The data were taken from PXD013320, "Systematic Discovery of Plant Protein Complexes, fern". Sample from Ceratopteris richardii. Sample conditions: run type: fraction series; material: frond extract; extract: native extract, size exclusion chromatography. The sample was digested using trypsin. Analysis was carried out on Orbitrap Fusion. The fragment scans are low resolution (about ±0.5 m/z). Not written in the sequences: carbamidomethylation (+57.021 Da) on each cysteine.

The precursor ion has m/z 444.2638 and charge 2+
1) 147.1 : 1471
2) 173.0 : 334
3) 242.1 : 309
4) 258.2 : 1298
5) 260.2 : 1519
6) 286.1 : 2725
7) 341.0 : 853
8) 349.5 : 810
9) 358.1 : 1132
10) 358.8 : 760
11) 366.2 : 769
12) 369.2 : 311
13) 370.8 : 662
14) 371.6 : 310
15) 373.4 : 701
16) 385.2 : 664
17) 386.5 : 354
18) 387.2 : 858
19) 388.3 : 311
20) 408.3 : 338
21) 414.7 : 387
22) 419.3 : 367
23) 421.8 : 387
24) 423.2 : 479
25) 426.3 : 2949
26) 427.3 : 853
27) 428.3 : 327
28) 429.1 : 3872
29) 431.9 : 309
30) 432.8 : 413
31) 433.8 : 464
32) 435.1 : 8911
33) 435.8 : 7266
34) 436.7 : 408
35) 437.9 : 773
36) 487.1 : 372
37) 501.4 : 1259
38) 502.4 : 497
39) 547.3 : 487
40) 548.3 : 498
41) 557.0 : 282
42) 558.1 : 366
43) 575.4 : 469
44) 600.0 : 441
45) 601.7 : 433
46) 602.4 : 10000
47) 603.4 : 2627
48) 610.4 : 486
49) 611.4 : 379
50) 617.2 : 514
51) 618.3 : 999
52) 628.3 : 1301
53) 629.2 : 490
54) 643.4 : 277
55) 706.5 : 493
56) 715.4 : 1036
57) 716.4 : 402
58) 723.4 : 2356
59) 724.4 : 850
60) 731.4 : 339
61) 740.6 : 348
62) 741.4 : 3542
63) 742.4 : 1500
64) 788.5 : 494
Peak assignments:
ion	m/z
y1 +K	147.1
y2 +I	260.2
y3 +L	373.4
y4 +Q	501.4
y5 +T	602.4
y6 +L	715.4
y6^2	358.1
b2 +DG	173.0
b3 +L	286.1
b4 +T	387.2
b6 +QL	628.3
b7 +I	741.4
b4-H2O	369.2
b7-H2O	723.4
a3	258.2
p-H2O^2	435.1
b4 isotope	388.3
y4 isotope	502.4
y5 isotope	603.4
b6 isotope	629.2
y6 isotope	716.4
b7 isotope	742.4
Candidates, best first:
  DGLTQLIK (0.99)
PTMs: none | Formula: C39H70N10O13 | Error: +0.7 ppm | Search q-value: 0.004 | Order not fixed by the main ion series: D1-G2